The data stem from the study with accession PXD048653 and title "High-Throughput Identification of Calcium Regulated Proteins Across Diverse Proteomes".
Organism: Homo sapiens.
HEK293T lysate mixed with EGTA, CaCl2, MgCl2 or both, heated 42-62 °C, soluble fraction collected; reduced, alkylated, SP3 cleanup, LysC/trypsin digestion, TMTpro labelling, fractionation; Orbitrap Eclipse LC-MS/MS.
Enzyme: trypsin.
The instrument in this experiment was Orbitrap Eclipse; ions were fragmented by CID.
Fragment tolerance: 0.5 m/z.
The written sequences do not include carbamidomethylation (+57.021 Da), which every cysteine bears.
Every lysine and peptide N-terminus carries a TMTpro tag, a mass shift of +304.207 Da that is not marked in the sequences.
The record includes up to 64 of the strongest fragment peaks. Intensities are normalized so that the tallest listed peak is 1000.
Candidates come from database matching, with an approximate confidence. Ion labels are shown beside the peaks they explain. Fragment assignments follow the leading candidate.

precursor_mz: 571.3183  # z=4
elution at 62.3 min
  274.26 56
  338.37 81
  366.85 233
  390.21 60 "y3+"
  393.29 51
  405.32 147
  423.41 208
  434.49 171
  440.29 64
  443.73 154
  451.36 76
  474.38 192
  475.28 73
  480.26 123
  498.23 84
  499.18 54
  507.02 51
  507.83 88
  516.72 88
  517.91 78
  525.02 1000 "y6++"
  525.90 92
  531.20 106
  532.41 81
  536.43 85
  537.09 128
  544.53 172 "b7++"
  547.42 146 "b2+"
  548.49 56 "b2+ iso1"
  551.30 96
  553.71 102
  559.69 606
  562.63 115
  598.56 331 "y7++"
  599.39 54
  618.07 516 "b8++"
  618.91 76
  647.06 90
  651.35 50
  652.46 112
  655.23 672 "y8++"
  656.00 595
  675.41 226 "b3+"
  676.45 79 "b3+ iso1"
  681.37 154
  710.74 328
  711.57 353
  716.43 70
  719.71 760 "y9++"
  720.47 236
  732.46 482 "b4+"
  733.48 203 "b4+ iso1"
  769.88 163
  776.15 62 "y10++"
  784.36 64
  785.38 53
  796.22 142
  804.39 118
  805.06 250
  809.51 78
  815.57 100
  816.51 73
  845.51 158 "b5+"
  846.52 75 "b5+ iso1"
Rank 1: ELQGLQNFPEKPHH
Confidence: 0.99
Other possibilities: n/a
Elemental formula: C91[13C]14H162N24[15N]4O28
Calculated monoisotopic mass: 2281.2464 Da
Share of listed intensity explained: 43%
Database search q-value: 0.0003
From protein: Protein UXT (UXT, Q9UBK9)
Residues: 144-157
Taxon: Homo sapiens
Observed mass: 2281.244 Da